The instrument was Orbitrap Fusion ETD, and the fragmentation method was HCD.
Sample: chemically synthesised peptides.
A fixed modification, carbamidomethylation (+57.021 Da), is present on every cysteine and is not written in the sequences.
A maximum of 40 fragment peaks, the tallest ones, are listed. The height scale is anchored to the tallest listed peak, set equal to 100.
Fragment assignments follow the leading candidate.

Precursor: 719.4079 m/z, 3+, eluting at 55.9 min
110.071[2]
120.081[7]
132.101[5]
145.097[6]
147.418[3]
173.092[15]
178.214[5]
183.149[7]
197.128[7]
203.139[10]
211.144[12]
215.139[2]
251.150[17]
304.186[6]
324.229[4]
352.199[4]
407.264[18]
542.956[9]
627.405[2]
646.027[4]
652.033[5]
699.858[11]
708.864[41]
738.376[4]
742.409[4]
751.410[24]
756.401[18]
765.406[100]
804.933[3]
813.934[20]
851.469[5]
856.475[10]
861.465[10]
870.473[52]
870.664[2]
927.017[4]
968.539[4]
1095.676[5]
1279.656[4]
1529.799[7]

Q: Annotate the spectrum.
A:
132.101: y1 +L
203.139: y2 +A
304.186: y3 +T
627.405: y6 +PLI
251.150: b2 +LH
352.199: b3 +T
738.376: b7
851.469: b8 +L
708.864: b14(2+)
1529.799: b15 +L
765.406: b15(2+)
813.934: b16(2+) +P
870.473: b17(2+) +L
927.017: b18(2+) +I
699.858: b14-18(2+)
756.401: b15-18(2+)
804.933: b16-18(2+)
861.465: b17-18(2+)
968.539: b19-18(2+)
145.097: int(TA-28)
173.092: int(TA)
183.149: int(LP-28)
197.128: int(IT-18)
211.144: int(LP)
215.139: int(IT)
324.229: int(LPL)
110.071: imm. H

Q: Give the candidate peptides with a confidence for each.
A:
1. LHTASDLLGNHSLGLPLITAL | high, 99%